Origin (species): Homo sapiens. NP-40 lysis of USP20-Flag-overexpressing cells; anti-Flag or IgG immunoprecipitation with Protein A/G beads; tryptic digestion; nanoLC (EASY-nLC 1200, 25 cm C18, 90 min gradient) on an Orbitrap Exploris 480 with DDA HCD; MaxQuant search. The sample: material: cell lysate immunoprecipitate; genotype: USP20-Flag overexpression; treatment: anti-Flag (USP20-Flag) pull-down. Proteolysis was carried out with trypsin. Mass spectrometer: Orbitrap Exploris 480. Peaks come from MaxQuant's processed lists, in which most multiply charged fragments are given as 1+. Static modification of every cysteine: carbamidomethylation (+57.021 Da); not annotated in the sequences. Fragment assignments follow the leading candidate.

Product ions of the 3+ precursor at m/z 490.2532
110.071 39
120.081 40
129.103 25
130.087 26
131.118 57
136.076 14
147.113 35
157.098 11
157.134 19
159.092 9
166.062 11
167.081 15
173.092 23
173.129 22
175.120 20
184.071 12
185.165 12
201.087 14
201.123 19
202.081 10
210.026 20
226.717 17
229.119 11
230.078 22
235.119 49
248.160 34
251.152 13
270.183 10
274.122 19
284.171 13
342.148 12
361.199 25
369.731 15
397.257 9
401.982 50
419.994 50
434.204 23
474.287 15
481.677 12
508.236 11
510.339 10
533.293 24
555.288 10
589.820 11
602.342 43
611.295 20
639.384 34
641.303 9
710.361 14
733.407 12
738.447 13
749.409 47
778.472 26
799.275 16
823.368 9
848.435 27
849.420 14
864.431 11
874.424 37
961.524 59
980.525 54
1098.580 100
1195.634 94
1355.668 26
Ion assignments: {"1098.580": "y10", "1195.634": "y11", "961.524": "y9", "110.071": "immonium H", "147.113": "y1", "248.160": "y2", "848.435": "y8", "130.087": "y1-NH3", "1355.668": "y12", "129.103": "y1-H2O", "533.293": "y5", "611.295": "b11^2+", "274.122": "b2", "733.407": "y7", "508.236": "b4", "823.368": "b7"}
What it could be:
- LCPHLDSIGEVTK: firm
PTMs: only the fixed ones
Elemental formula: C63H105N17O21S
Monoisotopic mass: 1467.7392 Da
Precursor error: -0.9 ppm
Share of listed intensity explained: 35%
Backbone bonds with an ion: 10 of 12
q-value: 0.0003
Protein match: Ubiquitin carboxyl-terminal hydrolase 20 (USP20, Q9Y2K6)
Position in protein: 7-19
Measured neutral mass: 1467.738 Da
Order taken from the database: G9-V11